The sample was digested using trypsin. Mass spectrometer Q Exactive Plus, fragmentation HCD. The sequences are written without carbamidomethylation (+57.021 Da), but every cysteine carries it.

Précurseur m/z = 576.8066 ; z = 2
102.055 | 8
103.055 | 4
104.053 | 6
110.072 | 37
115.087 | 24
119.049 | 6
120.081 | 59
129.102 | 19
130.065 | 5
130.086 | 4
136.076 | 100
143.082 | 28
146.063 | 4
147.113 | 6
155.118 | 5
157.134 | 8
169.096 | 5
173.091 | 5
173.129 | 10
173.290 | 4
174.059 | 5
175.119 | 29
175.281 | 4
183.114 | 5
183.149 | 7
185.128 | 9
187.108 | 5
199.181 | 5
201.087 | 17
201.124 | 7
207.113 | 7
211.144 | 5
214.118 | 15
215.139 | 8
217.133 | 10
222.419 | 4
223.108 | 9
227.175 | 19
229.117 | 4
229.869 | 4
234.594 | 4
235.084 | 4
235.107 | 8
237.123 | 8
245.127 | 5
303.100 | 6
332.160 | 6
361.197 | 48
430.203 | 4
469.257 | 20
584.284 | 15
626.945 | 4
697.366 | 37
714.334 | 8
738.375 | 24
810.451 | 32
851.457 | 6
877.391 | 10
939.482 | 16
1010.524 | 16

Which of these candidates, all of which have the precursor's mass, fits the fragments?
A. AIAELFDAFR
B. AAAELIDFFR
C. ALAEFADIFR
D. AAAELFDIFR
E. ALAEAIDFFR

Candidate B, AAAELIDFFR.

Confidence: 99%
Peak annotations:
175.119: y1
469.257: y3
584.284: y4
697.366: y5
810.451: y6
939.482: y7
1010.524: y8
143.082: b2
214.118: b3
115.087: a2
102.055: E immonium
120.081: F immonium